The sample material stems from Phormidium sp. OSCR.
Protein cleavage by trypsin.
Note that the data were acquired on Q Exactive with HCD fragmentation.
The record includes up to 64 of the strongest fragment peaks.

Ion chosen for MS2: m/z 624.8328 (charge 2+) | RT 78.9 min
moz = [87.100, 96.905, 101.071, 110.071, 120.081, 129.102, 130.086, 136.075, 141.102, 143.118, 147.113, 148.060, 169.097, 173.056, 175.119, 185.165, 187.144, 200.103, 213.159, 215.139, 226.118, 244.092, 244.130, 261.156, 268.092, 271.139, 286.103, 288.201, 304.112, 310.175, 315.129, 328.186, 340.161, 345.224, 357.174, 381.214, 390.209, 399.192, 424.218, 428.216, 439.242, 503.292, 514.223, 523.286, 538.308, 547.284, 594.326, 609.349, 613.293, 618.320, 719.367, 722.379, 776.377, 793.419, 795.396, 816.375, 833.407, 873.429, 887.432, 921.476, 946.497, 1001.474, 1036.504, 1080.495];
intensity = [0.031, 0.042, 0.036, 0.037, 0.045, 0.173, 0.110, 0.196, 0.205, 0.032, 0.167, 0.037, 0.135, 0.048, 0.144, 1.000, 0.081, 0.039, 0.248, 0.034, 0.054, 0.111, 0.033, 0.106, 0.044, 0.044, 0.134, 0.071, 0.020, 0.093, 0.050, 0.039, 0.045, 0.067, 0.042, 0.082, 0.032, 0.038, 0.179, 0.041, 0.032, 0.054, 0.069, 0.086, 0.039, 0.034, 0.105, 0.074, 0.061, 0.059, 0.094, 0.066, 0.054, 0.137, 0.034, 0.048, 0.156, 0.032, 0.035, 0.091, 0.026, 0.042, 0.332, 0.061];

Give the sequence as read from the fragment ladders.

Precursor m/z 624.8328, charge 2+, neutral mass 1247.651 Da.

y fragments, read from the C-terminus, starting with one water and one proton (19.018):
y1 147.113: +128.095 = K
y2 261.156: +114.043 = N
y3 424.218: +163.062 = Y
y4 523.286: +99.068 = V
y5 594.326: +71.040 = A
y6 722.379: +128.053 = Q
y7 793.419: +71.040 = A
y? 921.476: +128.057 = a gap that fits Q, or A + G (order open)
y? 1036.504: +115.028 = D
From the final y ion to the whole peptide (MH+): 212.15 = a gap that fits L/I + V (order open)

b series, N-terminal end first, starting from the mass of a proton (1.007):
b2 213.159: +212.152 = a gap that fits L/I + V (order open)
b3 328.186: +115.027 = D

The steps fix [212.152 Da]D[128.057 Da]AQAVYNK, where a mass stands for residues that they leave open.

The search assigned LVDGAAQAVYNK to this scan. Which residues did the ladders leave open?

212.152 = LV (calculated 212.152)
128.057 = GA (calculated 128.059)
The whole peptide comes to 1247.651 Da, against 1247.651 measured.

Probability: 0.99
Fragment matches: 185.165 -> a2, 1036.504 -> y10, 213.159 -> b2, 136.075 -> immonium Y, 424.218 -> y3, 129.102 -> y1-H2O, 147.113 -> y1, 793.419 -> y7, 244.092 -> int. DGA, 130.086 -> y1-NH3, 261.156 -> y2, 594.326 -> y5, 310.175 -> b3-H2O, 921.476 -> y9, 523.286 -> y4, 722.379 -> y6, 315.129 -> int. DGAA, 173.056 -> int. DG, 271.139 -> int. AAQ, 200.103 -> int. AQ, 328.186 -> b3, 101.071 -> immonium Q, 244.130 -> y2-NH3